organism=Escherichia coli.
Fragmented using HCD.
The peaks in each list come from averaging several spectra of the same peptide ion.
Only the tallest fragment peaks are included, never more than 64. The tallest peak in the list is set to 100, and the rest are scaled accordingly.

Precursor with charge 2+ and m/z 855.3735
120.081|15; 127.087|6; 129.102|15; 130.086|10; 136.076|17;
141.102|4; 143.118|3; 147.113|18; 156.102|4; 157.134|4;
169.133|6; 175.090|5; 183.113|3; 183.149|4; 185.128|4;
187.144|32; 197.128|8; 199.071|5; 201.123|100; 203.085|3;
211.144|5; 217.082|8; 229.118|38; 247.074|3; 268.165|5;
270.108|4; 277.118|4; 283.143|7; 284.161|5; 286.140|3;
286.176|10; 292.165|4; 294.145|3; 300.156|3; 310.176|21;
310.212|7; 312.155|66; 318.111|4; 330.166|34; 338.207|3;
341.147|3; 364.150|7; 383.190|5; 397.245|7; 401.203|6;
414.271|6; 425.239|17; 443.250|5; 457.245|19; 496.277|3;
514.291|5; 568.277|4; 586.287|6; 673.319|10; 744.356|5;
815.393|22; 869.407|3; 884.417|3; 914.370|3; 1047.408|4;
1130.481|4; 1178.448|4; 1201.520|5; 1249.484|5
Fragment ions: 147.113 y1 +K, 310.176 y2 +Y, 457.245 y3 +F, 586.287 y4 +E, 673.319 y5 +S, 744.356 y6 +A, 815.393 y7 +A, 229.118 b2 +DI, 330.166 b3 +T, 443.250 b4 +L, 514.291 b5 +A, 129.102 y1-H2O, 130.086 y1-NH3, 292.165 y2-H2O, 568.277 y4-H2O, 1047.408 y9-H2O, 1178.448 y10-H2O, 1249.484 y11-H2O, 312.155 b3-H2O, 425.239 b4-H2O, 496.277 b5-H2O, 201.123 a2, 157.134 LA-CO internal, 175.090 AM-CO internal, 185.128 LA internal, 199.071 SE-H2O internal, 203.085 AM internal, 217.082 SE internal, 247.074 MD internal, 268.165 TLA-H2O internal, 277.118 EF internal, 286.176 TLA internal, 318.111 AMD internal, 364.150 SEF internal, 120.081 immonium F, 136.076 immonium Y
Ranking:
#1 DITLAMDC[+31.9898]AASEFYK, probability 0.55
#2 DITLAM[+31.9898]DCAASEFYK, probability 0.40
Protein's organism: Escherichia coli